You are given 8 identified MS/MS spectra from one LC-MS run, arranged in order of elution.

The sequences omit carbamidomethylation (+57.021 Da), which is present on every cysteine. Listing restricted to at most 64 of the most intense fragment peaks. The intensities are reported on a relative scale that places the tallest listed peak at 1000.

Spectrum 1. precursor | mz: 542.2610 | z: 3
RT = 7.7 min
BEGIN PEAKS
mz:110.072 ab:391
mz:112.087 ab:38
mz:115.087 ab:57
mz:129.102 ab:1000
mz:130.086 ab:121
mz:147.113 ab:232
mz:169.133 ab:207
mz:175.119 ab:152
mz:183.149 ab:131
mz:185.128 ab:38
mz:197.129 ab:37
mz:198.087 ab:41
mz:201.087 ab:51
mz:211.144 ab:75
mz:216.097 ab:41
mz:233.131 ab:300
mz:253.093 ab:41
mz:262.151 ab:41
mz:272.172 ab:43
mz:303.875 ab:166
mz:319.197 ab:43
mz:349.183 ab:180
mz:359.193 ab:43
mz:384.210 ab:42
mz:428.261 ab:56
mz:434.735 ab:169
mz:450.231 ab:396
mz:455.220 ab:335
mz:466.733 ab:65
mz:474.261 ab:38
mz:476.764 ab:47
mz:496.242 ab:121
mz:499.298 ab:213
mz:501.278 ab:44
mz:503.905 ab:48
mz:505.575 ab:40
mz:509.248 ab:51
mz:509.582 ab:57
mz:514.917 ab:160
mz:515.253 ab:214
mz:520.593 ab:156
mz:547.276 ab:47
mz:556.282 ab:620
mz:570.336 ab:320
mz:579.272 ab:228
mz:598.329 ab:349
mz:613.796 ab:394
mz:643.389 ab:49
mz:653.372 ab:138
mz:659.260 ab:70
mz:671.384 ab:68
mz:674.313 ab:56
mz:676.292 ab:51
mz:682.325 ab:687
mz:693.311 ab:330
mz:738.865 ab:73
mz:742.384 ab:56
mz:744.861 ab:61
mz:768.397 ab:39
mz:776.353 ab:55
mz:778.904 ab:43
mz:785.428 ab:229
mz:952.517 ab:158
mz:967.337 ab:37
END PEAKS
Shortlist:
#1 ARTVAATNM[Oxidation]NETSSR, probability 99%
Intensity explained: 27%; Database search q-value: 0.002; Order not fixed by the main ion series: A1-V4
Matched peaks:
  112.087 Imm-R-17
  175.119 y1
  262.151 y2
  349.183 y3
  384.210 b8-18^2
  428.261 b4
  450.231 y4
  466.733 b9^2
  499.298 b5
  570.336 b6
  579.272 y5
  643.389 a7
  653.372 b7-18
  671.384 b7
  676.292 y6-17
  693.311 y6
  768.397 b8-17
  776.353 y7-64
  785.428 b8

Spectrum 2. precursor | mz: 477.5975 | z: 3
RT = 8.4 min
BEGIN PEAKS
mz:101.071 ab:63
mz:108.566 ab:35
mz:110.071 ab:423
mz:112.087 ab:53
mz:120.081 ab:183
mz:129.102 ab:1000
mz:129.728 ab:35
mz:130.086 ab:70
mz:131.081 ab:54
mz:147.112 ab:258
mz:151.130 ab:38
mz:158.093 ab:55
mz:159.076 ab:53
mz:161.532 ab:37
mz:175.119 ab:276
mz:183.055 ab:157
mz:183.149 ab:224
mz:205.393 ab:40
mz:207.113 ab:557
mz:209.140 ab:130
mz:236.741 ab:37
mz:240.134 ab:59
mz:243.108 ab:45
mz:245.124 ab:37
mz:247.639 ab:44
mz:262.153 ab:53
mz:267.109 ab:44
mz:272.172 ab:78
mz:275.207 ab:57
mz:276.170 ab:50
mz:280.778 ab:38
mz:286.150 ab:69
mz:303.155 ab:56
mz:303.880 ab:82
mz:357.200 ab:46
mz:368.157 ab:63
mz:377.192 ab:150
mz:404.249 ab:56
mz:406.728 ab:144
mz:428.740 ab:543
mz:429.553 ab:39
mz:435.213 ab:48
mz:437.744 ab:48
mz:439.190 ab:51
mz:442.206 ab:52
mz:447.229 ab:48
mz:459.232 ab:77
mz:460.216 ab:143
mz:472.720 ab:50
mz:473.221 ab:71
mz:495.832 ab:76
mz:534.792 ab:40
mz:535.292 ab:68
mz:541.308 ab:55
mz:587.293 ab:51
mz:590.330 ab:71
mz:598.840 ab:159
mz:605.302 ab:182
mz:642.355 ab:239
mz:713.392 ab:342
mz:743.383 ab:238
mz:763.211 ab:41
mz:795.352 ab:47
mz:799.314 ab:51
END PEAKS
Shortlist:
#1 SFKNQIATHEKK, probability 99%
Intensity explained: 57%; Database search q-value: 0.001; Species: Homo sapiens; Order not fixed by the main ion series: S1-F2, N4-Q5
Matched peaks:
  101.071 Imm-Q
  110.071 Imm-H
  120.081 Imm-F
  129.102 y1-18
  130.086 y1-17
  147.112 y1
  207.113 a2
  243.108 internal NQ
  262.153 y4-18^2
  267.109 internal HE
  275.207 y2
  276.170 internal FK
  303.155 b5^2
  357.200 y6^2
  368.157 internal THE
  404.249 y3
  439.190 internal ATHE
  459.232 b4-18
  460.216 b4-17
  534.792 y9^2
  541.308 y4
  587.293 b5-18
  590.330 y10-17^2
  598.840 y10^2
  605.302 b5
  642.355 y5
  713.392 y6

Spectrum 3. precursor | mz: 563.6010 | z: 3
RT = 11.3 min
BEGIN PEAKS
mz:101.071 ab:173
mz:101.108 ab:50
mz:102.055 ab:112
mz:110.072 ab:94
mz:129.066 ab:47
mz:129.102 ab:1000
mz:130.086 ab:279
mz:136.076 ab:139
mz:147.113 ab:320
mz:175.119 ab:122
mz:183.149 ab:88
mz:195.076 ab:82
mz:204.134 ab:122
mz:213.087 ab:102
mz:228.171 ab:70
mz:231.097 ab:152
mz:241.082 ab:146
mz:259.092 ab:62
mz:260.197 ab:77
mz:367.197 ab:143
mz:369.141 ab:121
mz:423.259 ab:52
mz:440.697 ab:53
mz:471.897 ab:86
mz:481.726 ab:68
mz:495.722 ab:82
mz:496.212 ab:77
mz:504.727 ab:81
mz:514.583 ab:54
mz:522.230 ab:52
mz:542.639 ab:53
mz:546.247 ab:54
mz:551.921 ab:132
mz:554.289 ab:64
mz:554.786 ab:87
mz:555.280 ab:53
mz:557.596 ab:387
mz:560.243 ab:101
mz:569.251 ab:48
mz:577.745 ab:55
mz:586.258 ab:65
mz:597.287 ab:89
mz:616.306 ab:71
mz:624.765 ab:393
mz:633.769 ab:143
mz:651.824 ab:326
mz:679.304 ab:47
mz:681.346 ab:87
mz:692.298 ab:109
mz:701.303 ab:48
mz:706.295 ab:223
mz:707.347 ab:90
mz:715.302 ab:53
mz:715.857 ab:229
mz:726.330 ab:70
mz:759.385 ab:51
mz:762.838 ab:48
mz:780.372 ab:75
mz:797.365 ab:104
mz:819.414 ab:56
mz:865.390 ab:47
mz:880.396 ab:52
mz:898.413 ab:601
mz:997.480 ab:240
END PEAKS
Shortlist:
#1 EEQAQREHEEYLK, probability 99%
Intensity explained: 63%; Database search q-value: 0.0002; Species: Homo sapiens; Order not fixed by the main ion series: Q5-H8
Matched peaks:
  101.071 Imm-Q
  101.108 Imm-K
  102.055 a1
  110.072 Imm-H
  129.102 y1-18
  130.086 y1-17
  136.076 Imm-Y
  147.113 y1
  231.097 a2
  241.082 b2-18
  259.092 b2
  260.197 y2
  369.141 b3-18
  423.259 y3
  495.722 b8-18^2
  496.212 b8-17^2
  504.727 b8^2
  557.596 precursor-18^3
  560.243 b9-18^2
  569.251 b9^2
  616.306 y9^2
  624.765 b10-18^2
  633.769 b10^2
  651.824 y10^2
  681.346 y5
  706.295 b11-18^2
  707.347 y11-17^2
  715.302 b11^2
  715.857 y11^2
  762.838 b12-18^2
  780.372 y12^2

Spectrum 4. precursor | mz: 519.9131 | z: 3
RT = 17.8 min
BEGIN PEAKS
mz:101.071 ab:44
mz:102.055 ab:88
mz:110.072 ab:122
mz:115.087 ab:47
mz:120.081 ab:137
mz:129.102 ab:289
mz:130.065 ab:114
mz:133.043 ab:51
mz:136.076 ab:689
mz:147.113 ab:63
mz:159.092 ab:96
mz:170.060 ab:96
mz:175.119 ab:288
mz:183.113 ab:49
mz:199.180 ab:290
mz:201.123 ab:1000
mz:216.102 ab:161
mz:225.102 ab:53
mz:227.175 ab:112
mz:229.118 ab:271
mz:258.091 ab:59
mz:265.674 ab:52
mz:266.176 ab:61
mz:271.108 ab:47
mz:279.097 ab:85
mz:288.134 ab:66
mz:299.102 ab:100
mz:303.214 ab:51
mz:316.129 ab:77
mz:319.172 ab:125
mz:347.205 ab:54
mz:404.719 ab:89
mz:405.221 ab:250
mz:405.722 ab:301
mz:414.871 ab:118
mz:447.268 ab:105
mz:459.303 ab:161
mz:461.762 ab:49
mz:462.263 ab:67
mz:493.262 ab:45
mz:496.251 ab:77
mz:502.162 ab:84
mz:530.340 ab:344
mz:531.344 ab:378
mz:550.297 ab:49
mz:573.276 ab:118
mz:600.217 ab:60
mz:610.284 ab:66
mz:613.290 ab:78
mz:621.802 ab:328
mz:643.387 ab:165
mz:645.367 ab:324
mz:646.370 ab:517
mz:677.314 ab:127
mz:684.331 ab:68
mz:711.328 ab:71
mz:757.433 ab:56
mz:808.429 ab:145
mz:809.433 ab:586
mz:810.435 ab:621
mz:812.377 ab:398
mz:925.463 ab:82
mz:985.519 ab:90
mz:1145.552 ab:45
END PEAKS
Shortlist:
#1 WEPCNNNPVKGSR, probability 99%
Intensity explained: 19%; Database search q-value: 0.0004; Species: Homo sapiens; Order not fixed by the main ion series: W1-E2, P8-V9, G11-S12
Matched peaks:
  102.055 Imm-E
  133.043 Imm-C(cam)
  159.092 Imm-W
  175.119 y1
  288.134 a2
  316.129 b2
  319.172 y3
  414.871 y11^3
  447.268 y4
  493.262 y9^2
  573.276 y10^2
  613.290 y11-17^2
  621.802 y11^2
  643.387 y6
  677.314 y12-18^2
  757.433 y7
  985.519 y9
  1145.552 y10
Likely also present: DLYDAGVKR/2 at m/z 518.78, with b2 229.118, y2 303.214, y4 459.303, y5 530.340, y6 645.367, y7 808.429

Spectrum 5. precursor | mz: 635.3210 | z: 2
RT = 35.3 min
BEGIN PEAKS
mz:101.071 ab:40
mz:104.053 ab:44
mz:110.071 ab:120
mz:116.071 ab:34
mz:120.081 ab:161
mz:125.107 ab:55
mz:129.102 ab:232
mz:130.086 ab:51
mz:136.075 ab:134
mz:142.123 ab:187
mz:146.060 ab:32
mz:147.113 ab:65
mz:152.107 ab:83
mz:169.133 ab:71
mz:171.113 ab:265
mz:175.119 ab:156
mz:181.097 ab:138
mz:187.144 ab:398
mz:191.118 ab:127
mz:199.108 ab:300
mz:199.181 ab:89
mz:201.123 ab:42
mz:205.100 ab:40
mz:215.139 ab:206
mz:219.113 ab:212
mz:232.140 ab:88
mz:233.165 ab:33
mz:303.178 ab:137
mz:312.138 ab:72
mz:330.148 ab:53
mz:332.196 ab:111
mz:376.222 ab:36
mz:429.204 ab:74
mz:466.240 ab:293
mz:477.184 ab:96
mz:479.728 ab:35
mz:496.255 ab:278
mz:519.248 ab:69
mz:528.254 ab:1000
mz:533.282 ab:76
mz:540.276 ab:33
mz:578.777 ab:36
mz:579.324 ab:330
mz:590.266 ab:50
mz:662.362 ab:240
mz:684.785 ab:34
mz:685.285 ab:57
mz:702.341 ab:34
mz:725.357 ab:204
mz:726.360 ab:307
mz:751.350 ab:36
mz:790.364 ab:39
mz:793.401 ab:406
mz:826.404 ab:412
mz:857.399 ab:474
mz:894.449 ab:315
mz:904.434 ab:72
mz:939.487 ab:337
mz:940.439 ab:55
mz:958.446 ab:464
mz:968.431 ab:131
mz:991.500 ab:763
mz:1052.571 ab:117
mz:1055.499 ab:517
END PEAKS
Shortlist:
#1 LTPTMM[Oxidation]LYAGR, probability 99%
Intensity explained: 70%; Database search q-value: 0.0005; Species: Homo sapiens; Order not fixed by the main ion series: none
Matched peaks:
  104.053 Imm-M
  136.075 Imm-Y
  171.113 internal TP-28
  175.119 y1
  181.097 internal TP-18
  187.144 a2
  199.108 internal TP
  215.139 b2
  232.140 y2
  303.178 y3
  312.138 internal PTM-18
  330.148 internal PTM
  429.204 y7^2
  466.240 y4
  477.184 internal PTMM[Oxidation]
  479.728 y8^2
  496.255 y9-64^2
  519.248 y9-18^2
  528.254 y9^2
  578.777 y10^2
  579.324 y5
  590.266 internal PTMM[Oxidation]L
  662.362 y6-64
  726.360 y6
  793.401 y7-64
  857.399 y7
  894.449 y8-64
  940.439 y8-18
  958.446 y8
  991.500 y9-64
  1055.499 y9

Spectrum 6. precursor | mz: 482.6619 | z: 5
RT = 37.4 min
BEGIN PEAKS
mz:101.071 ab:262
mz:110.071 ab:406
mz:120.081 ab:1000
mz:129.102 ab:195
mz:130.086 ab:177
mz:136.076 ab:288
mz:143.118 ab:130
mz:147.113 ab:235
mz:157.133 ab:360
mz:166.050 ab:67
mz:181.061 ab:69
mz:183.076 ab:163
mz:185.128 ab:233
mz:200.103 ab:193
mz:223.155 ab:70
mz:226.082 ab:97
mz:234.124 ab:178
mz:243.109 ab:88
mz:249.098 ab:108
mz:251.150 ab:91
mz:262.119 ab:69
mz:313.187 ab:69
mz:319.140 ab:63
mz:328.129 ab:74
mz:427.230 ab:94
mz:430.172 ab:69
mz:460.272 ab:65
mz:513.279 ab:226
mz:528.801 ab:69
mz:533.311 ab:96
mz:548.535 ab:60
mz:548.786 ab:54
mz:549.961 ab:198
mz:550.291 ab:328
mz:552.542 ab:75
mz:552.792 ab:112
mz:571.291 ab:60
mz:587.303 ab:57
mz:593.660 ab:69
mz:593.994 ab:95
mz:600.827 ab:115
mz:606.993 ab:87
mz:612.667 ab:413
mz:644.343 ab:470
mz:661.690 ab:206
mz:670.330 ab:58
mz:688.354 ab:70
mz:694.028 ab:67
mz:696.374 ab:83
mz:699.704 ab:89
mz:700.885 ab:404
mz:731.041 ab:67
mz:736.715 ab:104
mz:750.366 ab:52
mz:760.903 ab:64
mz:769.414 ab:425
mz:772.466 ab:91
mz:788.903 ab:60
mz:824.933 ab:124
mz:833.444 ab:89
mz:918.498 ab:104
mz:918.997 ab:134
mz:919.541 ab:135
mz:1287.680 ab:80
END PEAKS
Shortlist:
#1 IAQNFGLQHLSSGHFLRENIK, probability 99%
Intensity explained: 72%; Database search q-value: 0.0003; Species: Homo sapiens; Order not fixed by the main ion series: I1-A2, S12-G13, L16-I20
Matched peaks:
  101.071 Imm-Q
  110.071 Imm-H
  120.081 Imm-F
  129.102 y1-18
  130.086 y1-17
  147.113 y1
  157.133 a2
  185.128 b2
  200.103 internal AQ
  223.155 internal HL-28
  234.124 internal NF-28
  243.109 internal QN
  251.150 internal HL
  262.119 internal NF
  313.187 b3
  319.140 internal NFG
  427.230 b4
  460.272 y7^2
  513.279 y13^3
  528.801 y8^2
  593.660 y15^3
  593.994 y15^3 iso1
  600.827 y10^2
  612.667 y16^3
  644.343 y11^2
  661.690 y17^3
  699.704 y18^3
  700.885 y12^2
  760.903 y13-17^2
  769.414 y13^2
  772.466 y6
  824.933 y14-17^2
  833.444 y14^2
  918.498 y16^2
  918.997 y16^2 iso1
  919.541 y7
  1287.680 y11
Likely also present: KSEIEYYAMLAK/3 at m/z 482.58, with y5 533.311, b5 587.303, y6 696.374, b6 750.366

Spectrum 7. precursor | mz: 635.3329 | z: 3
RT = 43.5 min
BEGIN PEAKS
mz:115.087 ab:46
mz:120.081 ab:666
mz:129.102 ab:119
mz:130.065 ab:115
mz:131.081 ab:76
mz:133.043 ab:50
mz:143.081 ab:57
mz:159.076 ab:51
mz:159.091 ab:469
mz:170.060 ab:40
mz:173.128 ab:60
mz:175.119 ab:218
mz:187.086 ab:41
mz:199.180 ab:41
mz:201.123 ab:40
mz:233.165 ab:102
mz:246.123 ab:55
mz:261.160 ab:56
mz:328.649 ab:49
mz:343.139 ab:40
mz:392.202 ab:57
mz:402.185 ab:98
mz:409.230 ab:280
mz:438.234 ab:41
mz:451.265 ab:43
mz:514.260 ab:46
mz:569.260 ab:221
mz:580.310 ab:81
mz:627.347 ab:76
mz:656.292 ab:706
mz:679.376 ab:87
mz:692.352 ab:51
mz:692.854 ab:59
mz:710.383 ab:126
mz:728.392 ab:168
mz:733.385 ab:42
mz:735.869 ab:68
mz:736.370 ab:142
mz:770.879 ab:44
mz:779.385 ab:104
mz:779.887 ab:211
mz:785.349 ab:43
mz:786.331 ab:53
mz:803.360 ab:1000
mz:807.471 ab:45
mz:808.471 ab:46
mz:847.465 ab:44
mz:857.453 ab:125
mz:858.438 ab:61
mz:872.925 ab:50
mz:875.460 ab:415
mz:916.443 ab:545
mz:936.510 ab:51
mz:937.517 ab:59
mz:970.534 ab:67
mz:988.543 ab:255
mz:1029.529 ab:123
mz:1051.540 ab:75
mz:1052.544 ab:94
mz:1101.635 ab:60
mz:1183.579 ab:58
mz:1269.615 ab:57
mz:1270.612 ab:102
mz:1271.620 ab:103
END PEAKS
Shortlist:
#1 AANKELTFLLFSCPHR, probability 99%
Intensity explained: 67%; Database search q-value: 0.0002; Species: Homo sapiens; Order not fixed by the main ion series: N3-E5, P14-H15
Matched peaks:
  115.087 a2
  120.081 Imm-F
  133.043 Imm-C(cam)
  143.081 b2
  175.119 y1
  233.165 internal FL-28
  261.160 internal FL
  328.649 y5^2
  392.202 y3-17
  402.185 y6^2
  409.230 y3
  438.234 b8^2
  514.260 b5
  569.260 y4
  627.347 b6
  656.292 y5
  710.383 b7-18
  728.392 b7
  785.349 y6-18
  786.331 y6-17
  803.360 y6
  847.465 a8
  857.453 b8-18
  858.438 b8-17
  875.460 b8
  916.443 y7
  970.534 b9-18
  988.543 b9
  1029.529 y8
  1101.635 b10
Likely also present: ASWSSLSMDEKVELYR/3 at m/z 634.31, with b2 159.076, y3 451.265, y4 580.310, y5 679.376, y6 807.471, y7 936.510, y8 1051.540, y10 1269.615

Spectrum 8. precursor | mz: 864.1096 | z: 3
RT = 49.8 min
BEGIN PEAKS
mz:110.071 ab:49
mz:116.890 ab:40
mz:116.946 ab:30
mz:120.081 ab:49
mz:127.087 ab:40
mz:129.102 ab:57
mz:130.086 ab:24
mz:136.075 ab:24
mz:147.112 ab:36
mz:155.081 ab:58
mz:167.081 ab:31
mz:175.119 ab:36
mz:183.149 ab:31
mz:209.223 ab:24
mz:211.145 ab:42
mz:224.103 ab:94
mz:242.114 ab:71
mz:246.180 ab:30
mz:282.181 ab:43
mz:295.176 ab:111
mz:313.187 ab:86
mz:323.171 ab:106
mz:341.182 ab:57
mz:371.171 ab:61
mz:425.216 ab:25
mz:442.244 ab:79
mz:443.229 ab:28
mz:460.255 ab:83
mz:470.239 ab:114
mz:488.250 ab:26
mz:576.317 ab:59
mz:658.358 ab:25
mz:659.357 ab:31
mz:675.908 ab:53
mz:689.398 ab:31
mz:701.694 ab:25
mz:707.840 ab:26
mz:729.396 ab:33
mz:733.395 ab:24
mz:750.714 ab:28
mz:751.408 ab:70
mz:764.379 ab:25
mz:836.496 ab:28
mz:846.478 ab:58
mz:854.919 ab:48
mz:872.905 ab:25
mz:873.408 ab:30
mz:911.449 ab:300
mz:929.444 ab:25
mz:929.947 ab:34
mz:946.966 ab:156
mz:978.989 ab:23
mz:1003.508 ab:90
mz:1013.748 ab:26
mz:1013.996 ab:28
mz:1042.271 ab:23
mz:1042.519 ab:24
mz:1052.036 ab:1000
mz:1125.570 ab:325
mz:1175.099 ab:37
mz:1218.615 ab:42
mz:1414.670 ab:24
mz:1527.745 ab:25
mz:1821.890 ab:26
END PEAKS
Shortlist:
#1 GPSVFPLAPCSRSTSGGTAALGCLVK, probability 90%
Intensity explained: 72%; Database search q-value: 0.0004; Species: Homo sapiens; Order not fixed by the main ion series: G1-P2, P9-A20, G22-L24
Matched peaks:
  120.081 Imm-F
  127.087 a2
  129.102 y1-18
  130.086 y1-17
  147.112 y1
  155.081 b2
  183.149 internal PL-28
  211.145 internal PL
  224.103 b3-18
  242.114 b3
  246.180 y2
  282.181 internal PLA
  313.187 a4
  323.171 b4-18
  341.182 b4
  460.255 a5
  470.239 b5-18
  488.250 b5
  576.317 y5
  689.398 y6
  751.408 b8-18
  911.449 y18^2
  946.966 y19^2
  1003.508 y20^2
  1052.036 y21^2
  1125.570 y22^2
  1175.099 y23^2
  1218.615 y24^2
  1821.890 y18

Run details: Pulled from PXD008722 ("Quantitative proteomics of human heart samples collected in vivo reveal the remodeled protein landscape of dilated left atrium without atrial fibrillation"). Derived from Homo sapiens. Conditions of this sample: material: right atrium biopsy; clinical group: mitral valve regurgitation; fraction: 6. Digestion protease: trypsin. Acquired on Q Exactive with HCD.